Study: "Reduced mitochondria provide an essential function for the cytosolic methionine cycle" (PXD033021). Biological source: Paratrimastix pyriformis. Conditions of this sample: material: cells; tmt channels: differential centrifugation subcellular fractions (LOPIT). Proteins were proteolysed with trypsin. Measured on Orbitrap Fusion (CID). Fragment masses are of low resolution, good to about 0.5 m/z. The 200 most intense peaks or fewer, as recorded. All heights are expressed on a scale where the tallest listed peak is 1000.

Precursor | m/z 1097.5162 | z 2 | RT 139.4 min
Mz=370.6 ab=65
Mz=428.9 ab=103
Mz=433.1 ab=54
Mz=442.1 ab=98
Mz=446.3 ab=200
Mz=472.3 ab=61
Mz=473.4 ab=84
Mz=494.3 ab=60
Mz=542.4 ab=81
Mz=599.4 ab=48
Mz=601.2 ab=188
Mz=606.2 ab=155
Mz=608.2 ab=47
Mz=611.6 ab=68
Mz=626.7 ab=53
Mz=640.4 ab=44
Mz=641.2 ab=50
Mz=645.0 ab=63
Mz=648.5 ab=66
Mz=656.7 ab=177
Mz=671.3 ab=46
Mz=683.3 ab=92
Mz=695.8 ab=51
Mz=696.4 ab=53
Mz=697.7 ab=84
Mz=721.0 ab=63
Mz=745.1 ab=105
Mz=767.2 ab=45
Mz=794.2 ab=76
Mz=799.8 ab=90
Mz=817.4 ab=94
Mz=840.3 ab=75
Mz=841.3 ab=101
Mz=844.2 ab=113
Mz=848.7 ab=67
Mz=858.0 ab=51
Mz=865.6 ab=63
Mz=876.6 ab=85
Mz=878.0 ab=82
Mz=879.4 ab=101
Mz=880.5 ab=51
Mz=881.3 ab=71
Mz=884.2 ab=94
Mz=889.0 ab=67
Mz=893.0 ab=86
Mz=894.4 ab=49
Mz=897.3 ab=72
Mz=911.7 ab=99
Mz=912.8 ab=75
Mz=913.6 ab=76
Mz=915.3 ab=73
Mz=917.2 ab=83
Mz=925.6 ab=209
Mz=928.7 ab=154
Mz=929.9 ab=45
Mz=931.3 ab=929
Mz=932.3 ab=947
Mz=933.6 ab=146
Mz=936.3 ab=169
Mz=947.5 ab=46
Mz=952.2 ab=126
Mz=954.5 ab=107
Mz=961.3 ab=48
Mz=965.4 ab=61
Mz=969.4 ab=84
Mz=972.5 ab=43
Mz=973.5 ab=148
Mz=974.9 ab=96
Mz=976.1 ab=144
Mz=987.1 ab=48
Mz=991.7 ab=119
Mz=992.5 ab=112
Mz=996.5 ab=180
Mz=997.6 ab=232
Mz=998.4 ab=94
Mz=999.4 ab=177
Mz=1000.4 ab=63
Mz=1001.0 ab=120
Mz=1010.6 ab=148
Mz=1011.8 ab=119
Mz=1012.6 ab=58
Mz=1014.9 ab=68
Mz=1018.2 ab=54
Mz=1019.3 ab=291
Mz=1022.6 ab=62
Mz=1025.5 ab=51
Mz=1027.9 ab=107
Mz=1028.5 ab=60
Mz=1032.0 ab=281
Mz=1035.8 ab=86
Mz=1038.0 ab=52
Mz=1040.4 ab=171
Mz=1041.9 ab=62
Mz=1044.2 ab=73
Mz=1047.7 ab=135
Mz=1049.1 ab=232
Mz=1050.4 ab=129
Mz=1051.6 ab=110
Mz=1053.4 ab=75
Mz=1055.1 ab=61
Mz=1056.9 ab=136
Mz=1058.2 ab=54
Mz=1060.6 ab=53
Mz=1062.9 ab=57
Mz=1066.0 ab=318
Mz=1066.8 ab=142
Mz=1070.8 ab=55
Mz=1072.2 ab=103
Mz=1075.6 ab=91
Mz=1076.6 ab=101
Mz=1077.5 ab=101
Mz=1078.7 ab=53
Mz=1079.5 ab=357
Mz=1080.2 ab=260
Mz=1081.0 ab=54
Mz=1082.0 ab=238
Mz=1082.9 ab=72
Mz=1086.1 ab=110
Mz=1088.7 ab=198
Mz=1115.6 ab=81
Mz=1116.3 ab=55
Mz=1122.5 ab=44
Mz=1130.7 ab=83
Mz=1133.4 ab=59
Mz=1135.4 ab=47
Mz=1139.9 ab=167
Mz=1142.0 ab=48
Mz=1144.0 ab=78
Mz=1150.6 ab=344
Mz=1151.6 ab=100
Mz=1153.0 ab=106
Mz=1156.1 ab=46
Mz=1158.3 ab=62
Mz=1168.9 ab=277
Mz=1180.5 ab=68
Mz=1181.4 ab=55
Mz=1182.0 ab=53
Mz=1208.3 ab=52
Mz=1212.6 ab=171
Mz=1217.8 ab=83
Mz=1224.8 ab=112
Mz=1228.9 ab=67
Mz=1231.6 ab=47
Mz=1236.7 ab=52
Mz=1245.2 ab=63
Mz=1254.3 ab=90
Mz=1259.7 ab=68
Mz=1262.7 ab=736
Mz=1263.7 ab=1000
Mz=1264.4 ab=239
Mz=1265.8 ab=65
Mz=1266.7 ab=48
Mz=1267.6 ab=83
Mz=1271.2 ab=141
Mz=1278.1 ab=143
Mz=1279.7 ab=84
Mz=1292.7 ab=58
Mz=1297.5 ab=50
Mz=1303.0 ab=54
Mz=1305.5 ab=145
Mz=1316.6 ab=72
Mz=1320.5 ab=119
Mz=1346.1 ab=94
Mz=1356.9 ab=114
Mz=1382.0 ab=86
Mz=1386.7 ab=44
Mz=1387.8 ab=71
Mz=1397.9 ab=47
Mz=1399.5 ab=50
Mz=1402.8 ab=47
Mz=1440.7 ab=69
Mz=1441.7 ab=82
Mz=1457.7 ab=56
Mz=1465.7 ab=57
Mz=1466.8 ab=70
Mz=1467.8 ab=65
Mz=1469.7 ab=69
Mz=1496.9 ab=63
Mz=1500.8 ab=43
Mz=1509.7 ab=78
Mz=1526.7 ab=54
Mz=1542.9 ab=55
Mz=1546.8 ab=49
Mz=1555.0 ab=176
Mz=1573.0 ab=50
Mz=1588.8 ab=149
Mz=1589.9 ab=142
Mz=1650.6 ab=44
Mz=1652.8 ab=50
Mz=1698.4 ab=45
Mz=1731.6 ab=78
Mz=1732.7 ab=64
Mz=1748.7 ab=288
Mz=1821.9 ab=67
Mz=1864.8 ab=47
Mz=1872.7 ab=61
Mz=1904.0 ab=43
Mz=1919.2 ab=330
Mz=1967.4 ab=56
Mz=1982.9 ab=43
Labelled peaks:
ion	m/z
b2	446.3
b3	606.2
y5	648.5
b5	817.4
b6-NH3	915.3
y7	931.3
b6	932.3
b7	1079.5
precursor-H2O++	1088.7
y9	1115.6
b8	1150.6
b8 isotope	1151.6
y10	1262.7
b9	1263.7
b11	1546.8
y13	1588.8
y13 isotope	1589.9
y14	1748.7
b14	1919.2
Best hit: (+229.16)-TDC(+57.02)PNDFAIPWWADTR, secure
Calculated mass: 2193.0152 Da
Error: +1.2 ppm
Share of listed intensity explained: 28%
Bonds covered: 9 of 15
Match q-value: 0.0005
Protein: Cytochrome b5 domain-containing protein 1 (PAPYR_8714, A0ABQ8UER9)
Protein positions: 488-503
Protein's organism: Paratrimastix pyriformis
Observed mass: 2193.018 Da